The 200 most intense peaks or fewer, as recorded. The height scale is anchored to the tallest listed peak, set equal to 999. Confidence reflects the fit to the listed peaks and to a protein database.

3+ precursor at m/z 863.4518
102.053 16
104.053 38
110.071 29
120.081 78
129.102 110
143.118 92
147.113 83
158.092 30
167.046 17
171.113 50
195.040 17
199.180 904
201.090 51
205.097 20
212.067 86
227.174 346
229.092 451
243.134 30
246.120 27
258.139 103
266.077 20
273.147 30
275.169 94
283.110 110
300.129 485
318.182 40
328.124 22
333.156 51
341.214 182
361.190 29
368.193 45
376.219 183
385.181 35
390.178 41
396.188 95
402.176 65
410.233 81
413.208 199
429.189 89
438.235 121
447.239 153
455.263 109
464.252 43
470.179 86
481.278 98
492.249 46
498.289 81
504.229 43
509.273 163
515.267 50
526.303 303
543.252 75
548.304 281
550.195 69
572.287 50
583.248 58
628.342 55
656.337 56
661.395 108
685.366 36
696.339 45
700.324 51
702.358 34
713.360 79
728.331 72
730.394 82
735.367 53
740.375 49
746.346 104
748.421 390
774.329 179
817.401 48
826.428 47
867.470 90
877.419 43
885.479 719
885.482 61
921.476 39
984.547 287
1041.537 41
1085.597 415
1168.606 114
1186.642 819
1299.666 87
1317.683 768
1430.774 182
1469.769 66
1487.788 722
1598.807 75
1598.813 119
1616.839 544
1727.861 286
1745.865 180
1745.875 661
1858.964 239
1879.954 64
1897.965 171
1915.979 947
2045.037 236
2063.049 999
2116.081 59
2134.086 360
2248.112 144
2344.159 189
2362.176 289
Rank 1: IINNAFGIEEGLMTTVHSITATQK (confidence 99%)
Modified residues: none
Formula: C113H186N30O37S
Error: +0.8 ppm
Intensity explained: 81%
Backbone bonds with an ion: 21 of 23
Neutral mass: 2587.334 Da
Ion assignments:
104.053 imm M
110.071 imm H
120.081 imm F
129.102 y1-H2O
143.118 GI-CO internal
147.113 y1
171.113 GI internal
199.180 a2
205.097 FG internal
227.174 b2
229.092 NN internal
243.134 IE internal
275.169 y2
300.129 NNA internal
318.182 FGI internal
333.156 NAF internal
341.214 b3
376.219 y3
390.178 NAFG internal
438.235 b4-NH3
455.263 b4
509.273 b5-NH3
526.303 b5
548.304 y5
656.337 b6-NH3
661.395 y6
713.360 b7-NH3
730.394 b7
748.421 y7
867.470 y8-H2O
885.479 y8
921.476 y17-NH3^2
984.547 y9
1085.597 y10
1186.642 y11
1299.666 y12-H2O
1317.683 y12
1430.774 y13
1469.769 y14-H2O
1487.788 y14
1598.813 y15-H2O
1616.839 y15
1727.861 y16-H2O
1745.875 y16
1858.964 y17
1897.965 y18-H2O
1915.979 y18
2045.037 y19-H2O
2063.049 y19
2116.081 y20-H2O
2134.086 y20
2248.112 y21
2344.159 y22-H2O
2362.176 y22

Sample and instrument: Protease: trypsin.